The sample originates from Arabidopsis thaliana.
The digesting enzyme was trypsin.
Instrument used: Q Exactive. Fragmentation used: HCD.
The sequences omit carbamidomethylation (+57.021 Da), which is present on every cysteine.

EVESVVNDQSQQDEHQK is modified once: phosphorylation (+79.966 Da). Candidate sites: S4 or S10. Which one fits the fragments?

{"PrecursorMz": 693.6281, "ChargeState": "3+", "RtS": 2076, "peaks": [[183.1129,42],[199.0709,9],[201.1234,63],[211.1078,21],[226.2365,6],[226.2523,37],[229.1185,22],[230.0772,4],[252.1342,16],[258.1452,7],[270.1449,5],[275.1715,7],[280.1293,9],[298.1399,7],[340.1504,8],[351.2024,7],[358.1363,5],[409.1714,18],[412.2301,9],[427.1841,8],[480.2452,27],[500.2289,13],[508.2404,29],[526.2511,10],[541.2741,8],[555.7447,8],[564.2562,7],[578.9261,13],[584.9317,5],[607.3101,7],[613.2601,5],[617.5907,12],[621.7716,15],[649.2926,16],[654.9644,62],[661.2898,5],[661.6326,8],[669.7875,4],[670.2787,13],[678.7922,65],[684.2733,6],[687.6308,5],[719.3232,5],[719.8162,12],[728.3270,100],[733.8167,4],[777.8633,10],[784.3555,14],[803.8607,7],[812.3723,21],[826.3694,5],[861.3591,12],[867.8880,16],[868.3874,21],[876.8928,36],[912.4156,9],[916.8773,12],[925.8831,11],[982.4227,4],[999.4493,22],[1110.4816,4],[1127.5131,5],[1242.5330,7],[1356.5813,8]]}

It is on S4, making the peptide EVES[Phospho]VVNDQSQQDEHQK. Fits S4, not S10: y(11)^2 at 678.7922, y(12)^2 at 728.3270 and y(8) at 999.4493.

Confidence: very strong
Labelled peaks:
728.3270	y(12)^2
678.7922	y(11)^2
201.1234	a(2)
876.8928	y(15)-H3PO4^2
229.1185	b(2)
999.4493	y(8)
211.1078	b(2)-H2O
812.3723	y(14)-H3PO4^2
621.7716	y(10)^2
784.3555	y(6)
500.2289	y(8)^2
670.2787	y(11)-NH3^2
719.8162	y(12)-NH3^2
617.5907	y(15)^3
916.8773	y(15)-H2O^2
861.3591	y(14)^2
925.8831	y(15)^2
777.8633	y(13)^2
526.2511	b(5)-H3PO4
412.2301	y(3)
912.4156	y(7)
555.7447	y(9)-NH3^2
340.1504	b(3)-H2O
427.1841	b(4)-H3PO4
541.2741	y(4)
1356.5813	y(11)
275.1715	y(2)
564.2562	y(9)^2
258.1452	y(2)-NH3
1242.5330	y(10)
358.1363	internal NDQ
1127.5131	y(9)
719.3232	y(12)-H2O^2
687.6308	p-H2O^3
613.2601	y(10)-NH3^2
982.4227	y(8)-NH3
1110.4816	y(9)-NH3
669.7875	y(11)-H2O^2
230.0772	internal ND